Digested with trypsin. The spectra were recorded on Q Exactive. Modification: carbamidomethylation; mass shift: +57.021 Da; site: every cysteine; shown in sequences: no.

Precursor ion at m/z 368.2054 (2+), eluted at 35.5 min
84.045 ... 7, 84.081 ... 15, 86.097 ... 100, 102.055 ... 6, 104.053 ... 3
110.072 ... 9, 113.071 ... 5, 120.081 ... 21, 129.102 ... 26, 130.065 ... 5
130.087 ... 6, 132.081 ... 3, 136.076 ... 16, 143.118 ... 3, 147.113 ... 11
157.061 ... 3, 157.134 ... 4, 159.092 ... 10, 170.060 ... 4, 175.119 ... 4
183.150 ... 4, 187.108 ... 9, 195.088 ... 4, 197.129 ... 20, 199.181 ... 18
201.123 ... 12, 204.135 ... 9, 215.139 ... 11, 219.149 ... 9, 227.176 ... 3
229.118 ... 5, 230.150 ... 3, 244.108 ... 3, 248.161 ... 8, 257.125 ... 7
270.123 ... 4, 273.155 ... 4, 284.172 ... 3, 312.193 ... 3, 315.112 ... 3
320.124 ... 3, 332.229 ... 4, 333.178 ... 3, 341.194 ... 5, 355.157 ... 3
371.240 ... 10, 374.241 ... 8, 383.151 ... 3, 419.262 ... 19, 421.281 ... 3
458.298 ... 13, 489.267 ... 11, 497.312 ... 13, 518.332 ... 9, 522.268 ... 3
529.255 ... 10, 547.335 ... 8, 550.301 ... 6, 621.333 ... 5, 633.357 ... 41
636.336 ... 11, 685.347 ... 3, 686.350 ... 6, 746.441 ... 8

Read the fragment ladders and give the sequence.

The precursor at m/z 368.2054, charge 2+, has a neutral mass of 734.396 Da.

With water plus a proton (19.018) as the starting point, the y ladder from the C-terminus reads:
y1 147.113: +128.095 = K
y2 204.135: +57.022 = G
y4 374.241: +170.106 = a gap that could be A + V, or G + L/I
y5 489.267: +115.026 = D
y6 636.336: +147.069 = F
Spacing between the final y ion and MH+: 99.07 = V

Reading, N- to C-terminus: VFD{170.106}GK (unresolved stretches are given as masses).

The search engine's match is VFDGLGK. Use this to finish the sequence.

Gap 170.106 -> GL (170.106)
Peptide mass: 734.396 Da (calculated).

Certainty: confident
Ions assigned: 84.081 = immonium K-NH3, 86.097 = immonium L/I, 120.081 = immonium F, 129.102 = y1-H2O+, 130.087 = y1-NH3+, 147.113 = y1+, 187.108 = y2-NH3+, 204.135 = y2+, 219.149 = a2+, 320.124 = FDG internal, 374.241 = y4+, 489.267 = y5+, 636.336 = y6+
Probably co-isolated: EILIDVSGKK, 3+, precursor 367.89. Ions: 332.229 = y3+, 419.262 = y4+, 518.332 = y5+, 633.357 = y6+, 746.441 = y7+